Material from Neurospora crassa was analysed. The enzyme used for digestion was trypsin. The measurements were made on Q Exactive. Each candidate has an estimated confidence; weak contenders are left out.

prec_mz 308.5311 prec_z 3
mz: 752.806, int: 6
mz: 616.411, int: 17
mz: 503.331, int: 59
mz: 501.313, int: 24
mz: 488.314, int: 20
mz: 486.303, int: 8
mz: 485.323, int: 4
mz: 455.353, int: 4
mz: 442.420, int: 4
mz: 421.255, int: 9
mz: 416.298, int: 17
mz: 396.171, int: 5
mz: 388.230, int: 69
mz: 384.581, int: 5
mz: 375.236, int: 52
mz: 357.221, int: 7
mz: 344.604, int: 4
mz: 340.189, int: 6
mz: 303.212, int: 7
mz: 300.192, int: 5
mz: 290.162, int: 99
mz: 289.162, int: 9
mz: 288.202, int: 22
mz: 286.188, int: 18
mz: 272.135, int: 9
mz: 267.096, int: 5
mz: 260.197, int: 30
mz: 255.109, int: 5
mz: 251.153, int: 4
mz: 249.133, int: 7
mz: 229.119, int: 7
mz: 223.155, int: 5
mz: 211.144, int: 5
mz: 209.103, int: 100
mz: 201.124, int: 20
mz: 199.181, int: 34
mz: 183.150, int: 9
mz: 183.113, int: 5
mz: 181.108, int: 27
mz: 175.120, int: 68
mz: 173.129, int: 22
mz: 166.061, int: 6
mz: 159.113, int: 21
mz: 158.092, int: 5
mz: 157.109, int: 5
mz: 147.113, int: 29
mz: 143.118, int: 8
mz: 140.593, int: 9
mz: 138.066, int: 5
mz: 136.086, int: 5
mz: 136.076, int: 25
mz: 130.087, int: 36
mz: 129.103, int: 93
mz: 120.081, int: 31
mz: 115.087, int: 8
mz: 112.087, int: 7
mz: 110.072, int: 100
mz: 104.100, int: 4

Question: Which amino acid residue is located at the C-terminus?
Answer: K, lysine.

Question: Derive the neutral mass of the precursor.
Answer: 922.571 Da [(m/z − 1.00728) × 3].

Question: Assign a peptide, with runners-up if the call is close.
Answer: HAVLSLRK
How sure: 99%

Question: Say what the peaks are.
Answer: immonium H (110.072); immonium R-NH3 (112.087); y1-H2O (129.103); y1-NH3 (130.087); y1 (147.113); LS-CO internal (173.129); a2 (181.108); LS-H2O internal (183.113); LS internal (201.124); b2 (209.103); y2-NH3 (286.188); b3-H2O (290.162); y5-NH3²⁺ (300.192); y2 (303.212); SLR internal (357.221); y3 (416.298); b4 (421.255); y4-H2O (485.323); y4-NH3 (486.303); y4 (503.331); y5 (616.411)